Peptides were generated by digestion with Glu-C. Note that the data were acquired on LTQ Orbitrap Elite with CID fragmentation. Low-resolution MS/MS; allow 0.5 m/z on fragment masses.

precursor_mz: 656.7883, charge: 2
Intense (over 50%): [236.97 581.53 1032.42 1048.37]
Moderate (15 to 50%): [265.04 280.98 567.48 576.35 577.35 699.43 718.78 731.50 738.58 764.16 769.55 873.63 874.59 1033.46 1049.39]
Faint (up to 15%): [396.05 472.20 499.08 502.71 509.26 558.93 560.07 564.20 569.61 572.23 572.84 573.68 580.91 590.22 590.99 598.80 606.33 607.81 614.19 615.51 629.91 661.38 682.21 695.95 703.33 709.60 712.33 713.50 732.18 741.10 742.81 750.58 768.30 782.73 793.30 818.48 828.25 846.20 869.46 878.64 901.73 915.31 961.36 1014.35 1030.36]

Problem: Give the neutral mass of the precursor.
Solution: Mass (neutral) 1311.562 Da, computed as (m/z − 1.00728) × 2.

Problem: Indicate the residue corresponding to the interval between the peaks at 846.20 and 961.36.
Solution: They sit 115.16 apart, and that matches aspartate (D) (residue mass 115.03).

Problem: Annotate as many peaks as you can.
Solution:
a2	236.97
b2	265.04
y2	280.98
b5-H2O	564.20
y10++	606.33
y5-H2O	614.19
y7	846.20
y8	961.36
b9-H2O	1014.35
y9-H2O	1030.36
b9	1032.42
b9 iso1	1033.46
y9	1048.37
y9 iso1	1049.39

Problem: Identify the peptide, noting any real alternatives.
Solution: TYSDDVHTLFD, almost certain

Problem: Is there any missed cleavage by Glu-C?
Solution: None present.

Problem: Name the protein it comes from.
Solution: Long-chain-fatty-acid--CoA ligase 1 (lcf1, O60135), residues 31 to 41.

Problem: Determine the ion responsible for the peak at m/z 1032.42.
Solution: The peak at m/z 1032.42 comes from b9, that is, the first 9 residues (TYSDDVHTL), charge 1+.

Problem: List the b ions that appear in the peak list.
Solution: b2 and b9.